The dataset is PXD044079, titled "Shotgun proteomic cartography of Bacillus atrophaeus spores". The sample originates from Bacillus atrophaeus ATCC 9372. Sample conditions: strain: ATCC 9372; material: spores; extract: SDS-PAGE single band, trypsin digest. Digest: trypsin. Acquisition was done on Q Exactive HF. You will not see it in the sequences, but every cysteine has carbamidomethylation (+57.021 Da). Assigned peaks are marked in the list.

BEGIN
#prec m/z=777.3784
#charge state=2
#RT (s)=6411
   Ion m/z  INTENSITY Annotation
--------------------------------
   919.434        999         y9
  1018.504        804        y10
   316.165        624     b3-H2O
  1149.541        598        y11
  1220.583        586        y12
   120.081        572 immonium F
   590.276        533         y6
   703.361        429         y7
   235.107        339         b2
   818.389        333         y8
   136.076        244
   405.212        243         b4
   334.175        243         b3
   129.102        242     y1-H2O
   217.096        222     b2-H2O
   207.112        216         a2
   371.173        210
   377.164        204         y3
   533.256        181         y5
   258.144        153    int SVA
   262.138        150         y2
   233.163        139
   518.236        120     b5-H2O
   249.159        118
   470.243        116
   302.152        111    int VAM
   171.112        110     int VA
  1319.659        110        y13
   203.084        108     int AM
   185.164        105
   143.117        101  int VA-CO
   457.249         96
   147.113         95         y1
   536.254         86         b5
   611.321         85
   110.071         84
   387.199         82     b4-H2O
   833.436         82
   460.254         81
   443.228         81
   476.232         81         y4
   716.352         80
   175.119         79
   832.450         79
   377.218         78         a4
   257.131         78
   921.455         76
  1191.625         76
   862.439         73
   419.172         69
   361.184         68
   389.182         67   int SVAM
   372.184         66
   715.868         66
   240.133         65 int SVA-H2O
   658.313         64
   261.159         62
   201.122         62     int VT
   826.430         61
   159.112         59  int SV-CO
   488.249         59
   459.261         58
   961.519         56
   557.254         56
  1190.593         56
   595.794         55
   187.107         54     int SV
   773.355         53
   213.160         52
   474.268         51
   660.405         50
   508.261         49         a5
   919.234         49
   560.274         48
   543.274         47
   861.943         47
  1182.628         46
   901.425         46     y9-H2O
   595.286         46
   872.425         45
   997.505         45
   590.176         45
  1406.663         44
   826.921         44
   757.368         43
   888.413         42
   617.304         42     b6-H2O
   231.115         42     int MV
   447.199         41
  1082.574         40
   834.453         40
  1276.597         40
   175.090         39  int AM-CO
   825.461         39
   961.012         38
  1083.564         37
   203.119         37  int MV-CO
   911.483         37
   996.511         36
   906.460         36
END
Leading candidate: FSVAMVTDIGGVDDK [99%]
Theoretical neutral mass: 1552.7443 Da
Share of listed intensity explained: 70%
Bond coverage: 13 of 14
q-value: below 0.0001
From protein: Lipoprotein (BATR1942_13620, A0ABN3ZDF2)
Organism: Bacillus atrophaeus
Stretches of unproven order: F1-S2